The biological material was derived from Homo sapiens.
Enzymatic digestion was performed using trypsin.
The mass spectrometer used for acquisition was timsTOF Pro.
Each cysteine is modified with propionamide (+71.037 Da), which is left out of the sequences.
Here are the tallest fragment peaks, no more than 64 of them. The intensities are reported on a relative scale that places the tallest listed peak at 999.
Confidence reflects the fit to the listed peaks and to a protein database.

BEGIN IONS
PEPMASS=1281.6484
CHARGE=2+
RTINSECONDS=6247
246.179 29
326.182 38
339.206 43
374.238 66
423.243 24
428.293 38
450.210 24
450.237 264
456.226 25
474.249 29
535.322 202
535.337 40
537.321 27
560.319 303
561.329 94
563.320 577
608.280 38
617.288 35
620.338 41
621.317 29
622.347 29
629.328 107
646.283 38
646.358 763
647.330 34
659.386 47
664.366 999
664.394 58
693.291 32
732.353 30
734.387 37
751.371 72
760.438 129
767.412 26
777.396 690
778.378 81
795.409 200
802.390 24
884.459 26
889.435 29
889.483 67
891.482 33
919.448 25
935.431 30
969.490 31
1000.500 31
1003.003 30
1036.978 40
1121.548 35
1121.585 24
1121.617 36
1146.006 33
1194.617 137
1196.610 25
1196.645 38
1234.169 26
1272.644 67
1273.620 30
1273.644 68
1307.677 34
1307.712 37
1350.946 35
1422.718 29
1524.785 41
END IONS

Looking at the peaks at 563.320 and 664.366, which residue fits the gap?
A difference of 101.046 is observed; it matches threonine (T), residue mass 101.048.

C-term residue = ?
Lysine, K.

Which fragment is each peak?
y2 +VK 246.179, y3 +Q 374.238, y4 +W 560.319, y5 +V 659.386, y6 +T 760.438, y7 +E 889.483, y10 +GTF 1194.617, y11 +I 1307.712, y12 +D 1422.718, y15++ +PFT 884.459, y17++ +TM 1000.500, b4 450.237, b5 +I 563.320, b6 +T 664.366, b7 +M 795.409, b6-H2O 646.358, b6-NH3 647.330, b7-H2O 777.396, b7-NH3 778.378, a5 535.322, a7 767.412, precursor-H2O++ 1272.644, internal-PIQ 339.206

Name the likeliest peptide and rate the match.
[-17.0265]-QPIQITMPFTDIGTFETVWQVK (confidence 0.99)

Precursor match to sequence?
Theory gives m/z 1281.6511; the error is then -2.1 ppm.

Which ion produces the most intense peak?
The peak at m/z 664.366 is the ion b6, which here means the first 6 residues (QPIQIT), charge 1+.

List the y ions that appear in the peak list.
y2, y3, y4, y5, y6, y7, y10, y11, y12, y15 and y17.

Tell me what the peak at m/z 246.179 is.
The peak at m/z 246.179 is y2: the last 2 residues (VK), charge 1+.